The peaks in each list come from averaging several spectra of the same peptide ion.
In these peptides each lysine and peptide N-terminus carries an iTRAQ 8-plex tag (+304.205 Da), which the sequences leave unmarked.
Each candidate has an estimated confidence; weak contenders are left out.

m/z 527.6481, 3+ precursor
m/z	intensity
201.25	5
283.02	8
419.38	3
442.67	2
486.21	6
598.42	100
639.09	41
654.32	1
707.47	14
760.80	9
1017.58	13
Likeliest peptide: GFPTIYFK (very likely, 90%)
PTMs: only the fixed ones
Formula: C64[13C]14H117N15[15N]2O17
Theoretical neutral mass: 1579.9224 Da
Share of listed intensity explained: 56%
Backbone bonds with an ion: 2 of 7
From protein: Protein disulfide isomerase-like 1-1 (PDIL1-1, Q9XI01)
Location: 448-455
Protein's organism: Arabidopsis thaliana
Residues whose order the peaks leave open: G1-T4, I5-Y6, F7-K8
Interpreted peaks:
y2 +FK	598.42
b4	707.47

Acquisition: The sample was obtained from Arabidopsis thaliana. The experiment used CID for fragmentation. Fragment m/z values are accurate only to about 0.5.